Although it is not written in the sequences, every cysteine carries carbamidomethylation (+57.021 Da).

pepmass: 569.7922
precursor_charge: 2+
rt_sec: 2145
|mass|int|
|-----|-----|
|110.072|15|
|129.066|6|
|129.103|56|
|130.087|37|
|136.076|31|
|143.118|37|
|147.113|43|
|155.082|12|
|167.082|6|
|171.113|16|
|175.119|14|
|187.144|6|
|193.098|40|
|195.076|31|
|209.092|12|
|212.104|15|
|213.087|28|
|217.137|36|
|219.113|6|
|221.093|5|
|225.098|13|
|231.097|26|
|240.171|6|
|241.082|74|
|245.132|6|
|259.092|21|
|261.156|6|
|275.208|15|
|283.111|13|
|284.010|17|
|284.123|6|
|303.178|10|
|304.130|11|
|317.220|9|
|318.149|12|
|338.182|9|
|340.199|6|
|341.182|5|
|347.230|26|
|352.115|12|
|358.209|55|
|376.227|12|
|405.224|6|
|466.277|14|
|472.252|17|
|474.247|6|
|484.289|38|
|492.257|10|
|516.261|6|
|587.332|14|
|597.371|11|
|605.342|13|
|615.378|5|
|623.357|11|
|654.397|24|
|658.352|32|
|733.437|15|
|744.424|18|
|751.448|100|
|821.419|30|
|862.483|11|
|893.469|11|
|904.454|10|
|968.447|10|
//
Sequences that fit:
- EEEPGIHSLK [0.99]
Modifications: none; Intensity explained: 46%
Fragment assignments: {"751.448": "y7", "241.082": "b2-H2O", "129.103": "y1-H2O", "147.113": "y1", "484.289": "y4", "130.087": "y1-NH3", "231.097": "a2", "347.230": "y3", "654.397": "y6", "259.092": "b2", "733.437": "y7-H2O", "110.072": "Imm-H", "466.277": "y4-H2O", "605.342": "int. PGIHSL", "376.227": "y7++", "862.483": "y8-H2O", "597.371": "y5", "492.257": "int. PGIHS", "338.182": "int. IHS", "405.224": "int. PGIH", "284.123": "int. EPG"}

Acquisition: The biological source of the sample is Homo sapiens. For these spectra the fragmentation method was HCD.